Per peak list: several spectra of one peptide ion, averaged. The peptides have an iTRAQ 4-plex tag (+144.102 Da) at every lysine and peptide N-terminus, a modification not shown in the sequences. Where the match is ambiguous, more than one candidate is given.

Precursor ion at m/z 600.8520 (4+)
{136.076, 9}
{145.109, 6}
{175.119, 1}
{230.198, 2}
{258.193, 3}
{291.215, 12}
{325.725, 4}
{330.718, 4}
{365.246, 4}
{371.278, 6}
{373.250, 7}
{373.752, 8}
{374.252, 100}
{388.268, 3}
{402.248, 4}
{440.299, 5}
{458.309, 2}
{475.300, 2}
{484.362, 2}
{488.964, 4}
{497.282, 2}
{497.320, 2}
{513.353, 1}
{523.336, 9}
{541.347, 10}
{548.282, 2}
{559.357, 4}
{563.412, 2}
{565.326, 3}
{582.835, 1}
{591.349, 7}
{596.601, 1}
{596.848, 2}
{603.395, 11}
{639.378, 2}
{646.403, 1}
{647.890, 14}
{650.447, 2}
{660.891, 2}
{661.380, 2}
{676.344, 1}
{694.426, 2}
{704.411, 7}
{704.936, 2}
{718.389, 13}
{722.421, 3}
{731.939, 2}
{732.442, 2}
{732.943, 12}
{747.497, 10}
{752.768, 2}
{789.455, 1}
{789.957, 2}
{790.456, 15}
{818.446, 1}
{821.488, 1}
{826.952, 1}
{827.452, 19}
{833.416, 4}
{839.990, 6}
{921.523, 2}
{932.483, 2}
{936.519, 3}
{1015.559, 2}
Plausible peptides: {"ILSTYVDGIIYRDPSKK": "secure, 99%"}
Modified residues: only the fixed ones
Theoretical neutral mass: 2399.3790 Da
Intensity explained: 73%
Backbone bonds with an ion: 13 of 16
Order not fixed by the main ion series: G8-I9, Y11-D13
Assigned peaks: 291.215 y1 | 563.412 y2 | 650.447 y3 | 325.725 y3++ | 747.497 y4 | 374.252 y4++ | 591.349 y7++ | 647.890 y8++ | 732.943 y10++ | 488.964 y10+++ | 790.456 y11++ | 839.990 y12++ | 921.523 y13++ | 1015.559 y15++ | 258.193 b1 | 371.278 b2 | 458.309 b3 | 559.357 b4 | 722.421 b5 | 821.488 b6 | 936.519 b7 | 827.452 b13++ | 365.246 y4-H2O++ | 582.835 y7-NH3++ | 639.378 y8-NH3++ | 440.299 b3-H2O | 541.347 b4-H2O | 818.446 b13-H2O++ | 230.198 a1 | 694.426 a5 | 596.601 prec-NH3++++ | 548.282 int. IYRD | 136.076 imm(Y) | 145.109 tag ion | 596.848 prec-NH3++++ isotope

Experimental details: Sample organism: Plasmodium falciparum. Fragmentation mode: HCD.